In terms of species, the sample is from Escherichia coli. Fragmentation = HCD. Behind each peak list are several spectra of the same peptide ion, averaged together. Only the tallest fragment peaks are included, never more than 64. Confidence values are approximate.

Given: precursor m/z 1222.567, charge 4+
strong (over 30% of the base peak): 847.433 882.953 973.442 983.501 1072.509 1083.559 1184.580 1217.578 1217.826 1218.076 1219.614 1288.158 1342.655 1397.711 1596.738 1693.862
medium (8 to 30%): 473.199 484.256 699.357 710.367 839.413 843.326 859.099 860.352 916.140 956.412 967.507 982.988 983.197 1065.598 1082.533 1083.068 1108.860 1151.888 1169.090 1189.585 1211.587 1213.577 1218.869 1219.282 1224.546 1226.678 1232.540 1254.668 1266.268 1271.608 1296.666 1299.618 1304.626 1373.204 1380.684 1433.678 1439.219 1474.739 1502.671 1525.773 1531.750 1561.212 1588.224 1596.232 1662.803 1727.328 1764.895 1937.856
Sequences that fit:
  DKN[Deamidated]DN[Deamidated]C[Carbamidomethyl]IIVC[Carbamidomethyl]SIEN[Deamidated]FDAMGIHTGDSITVAPAQTLTDKEYQIMR | 99%
PTMs: deamidation on N3, deamidation on N5, carbamidomethylation on C6, carbamidomethylation on C10 and deamidation on N14 | Elemental formula: C206H328N54O75S4 | Theoretical neutral mass: 4886.2395 Da | Source protein: Carbamoyl phosphate synthase large chain (carB, P00968) | Stretches of unproven order: D1-N5, C6-I7, I8-S11, N14-F15, D16-M18, G19-I20, G23-D24, S25-V28, P30-A31, L34-T35, Y39-R43
Fragment assignments:
m/z 710.367: y5
m/z 839.413: y6
m/z 967.507: y7
m/z 484.256: y7++
m/z 1082.533: y8
m/z 1296.666: y10
m/z 1397.711: y11
m/z 699.357: y11++
m/z 1525.773: y12
m/z 1693.862: y14
m/z 847.433: y14++
m/z 1764.895: y15
m/z 882.953: y15++
m/z 1083.068: y19++
m/z 1169.090: y21++
m/z 1219.614: y22++
m/z 1288.158: y23++
m/z 859.099: y23+++
m/z 1373.204: y25++
m/z 1531.750: y28++
m/z 1662.803: y30++
m/z 1108.860: y30+++
m/z 1727.328: y31++
m/z 1151.888: y31+++
m/z 1189.585: y32+++
m/z 1342.655: y36+++
m/z 1433.678: y38+++
m/z 1380.684: y11-NH3
m/z 1218.076: precursor-H2O++++
m/z 1083.559: y19++ iso1